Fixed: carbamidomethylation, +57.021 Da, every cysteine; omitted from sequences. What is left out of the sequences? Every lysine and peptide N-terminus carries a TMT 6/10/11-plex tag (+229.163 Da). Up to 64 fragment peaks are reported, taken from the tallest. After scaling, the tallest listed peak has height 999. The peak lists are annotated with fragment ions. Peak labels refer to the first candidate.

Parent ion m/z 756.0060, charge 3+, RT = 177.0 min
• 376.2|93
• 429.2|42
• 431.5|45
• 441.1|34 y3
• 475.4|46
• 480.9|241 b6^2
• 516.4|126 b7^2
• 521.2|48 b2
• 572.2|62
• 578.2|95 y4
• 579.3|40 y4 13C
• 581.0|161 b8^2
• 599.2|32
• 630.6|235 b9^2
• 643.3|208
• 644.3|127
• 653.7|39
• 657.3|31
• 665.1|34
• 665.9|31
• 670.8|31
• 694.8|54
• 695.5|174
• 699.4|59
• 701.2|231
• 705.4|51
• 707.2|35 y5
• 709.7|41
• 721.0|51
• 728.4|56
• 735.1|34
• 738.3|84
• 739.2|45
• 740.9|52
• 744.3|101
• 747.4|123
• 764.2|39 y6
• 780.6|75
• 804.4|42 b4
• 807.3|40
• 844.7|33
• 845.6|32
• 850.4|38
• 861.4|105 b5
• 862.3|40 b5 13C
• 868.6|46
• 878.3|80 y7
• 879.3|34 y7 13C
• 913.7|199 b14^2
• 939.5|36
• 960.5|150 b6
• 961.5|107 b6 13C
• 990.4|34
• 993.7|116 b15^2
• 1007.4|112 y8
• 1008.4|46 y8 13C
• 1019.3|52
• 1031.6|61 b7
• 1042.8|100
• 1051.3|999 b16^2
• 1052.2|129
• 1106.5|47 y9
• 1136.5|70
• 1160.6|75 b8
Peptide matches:
* QYPWGVAEVENGEHCDF (0.99)
Theoretical neutral mass: 2265.0000 Da
Specificity: one end was not made by the enzyme

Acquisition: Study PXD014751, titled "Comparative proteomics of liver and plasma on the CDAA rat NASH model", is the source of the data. The sample was taken from Rattus norvegicus. The sample: strain: Han Wistar (RjHan:WI); time: 12 weeks on diet; diet: CDAA and CSAA animals mixed in one TMT plex. The protease used was trypsin. The spectra come from Orbitrap Fusion Lumos, and fragmentation was by CID. The fragment scans are low resolution (about ±0.5 m/z).